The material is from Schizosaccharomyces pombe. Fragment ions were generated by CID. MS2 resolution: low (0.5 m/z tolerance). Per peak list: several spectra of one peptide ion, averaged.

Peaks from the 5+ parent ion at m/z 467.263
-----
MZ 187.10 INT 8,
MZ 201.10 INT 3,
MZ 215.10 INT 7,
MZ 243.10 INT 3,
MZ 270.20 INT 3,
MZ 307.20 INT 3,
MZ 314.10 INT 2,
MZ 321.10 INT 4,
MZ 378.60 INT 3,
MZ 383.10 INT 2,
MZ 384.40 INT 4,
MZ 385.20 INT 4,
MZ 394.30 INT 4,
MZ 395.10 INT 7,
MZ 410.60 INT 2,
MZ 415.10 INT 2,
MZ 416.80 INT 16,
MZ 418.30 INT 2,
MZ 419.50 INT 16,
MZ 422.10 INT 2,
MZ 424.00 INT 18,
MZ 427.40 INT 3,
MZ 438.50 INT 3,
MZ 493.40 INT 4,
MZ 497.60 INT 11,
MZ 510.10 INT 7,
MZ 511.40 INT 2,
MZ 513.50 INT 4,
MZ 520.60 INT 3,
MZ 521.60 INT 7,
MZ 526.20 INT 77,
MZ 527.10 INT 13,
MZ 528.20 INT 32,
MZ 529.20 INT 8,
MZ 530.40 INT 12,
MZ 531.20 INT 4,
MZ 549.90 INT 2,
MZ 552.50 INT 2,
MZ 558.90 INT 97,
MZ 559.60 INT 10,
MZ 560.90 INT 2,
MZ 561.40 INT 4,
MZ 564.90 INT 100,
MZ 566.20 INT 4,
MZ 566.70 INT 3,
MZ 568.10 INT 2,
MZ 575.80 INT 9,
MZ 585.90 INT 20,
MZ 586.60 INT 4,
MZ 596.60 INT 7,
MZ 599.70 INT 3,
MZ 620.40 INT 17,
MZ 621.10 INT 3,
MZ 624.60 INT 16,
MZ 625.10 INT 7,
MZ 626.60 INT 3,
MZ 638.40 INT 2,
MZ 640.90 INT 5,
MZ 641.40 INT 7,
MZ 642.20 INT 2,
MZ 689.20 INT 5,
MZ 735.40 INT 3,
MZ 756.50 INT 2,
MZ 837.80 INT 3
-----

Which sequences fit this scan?
TLLEAIDSIEPPARPTDKPLR
Certainty: 99%

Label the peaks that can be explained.
a2+: 187.10
b2+: 215.10
y11+++: 416.80
y13+++: 497.60
y14+++: 526.20
b5+: 528.20
b5+ iso1: 529.20
y15+++: 564.90
y10++: 575.80
y11++: 624.60
b6+: 641.40
b7+: 756.50

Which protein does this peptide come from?
Elongation factor 1-alpha-A (tef101, P0CT53), residues 225 to 245 (shared; other genes: 2).

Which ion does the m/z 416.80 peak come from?
m/z 416.80 is y11+++: the last 11 residues (PPARPTDKPLR), charge 3+.

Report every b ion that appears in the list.
b2, b5, b6 and b7.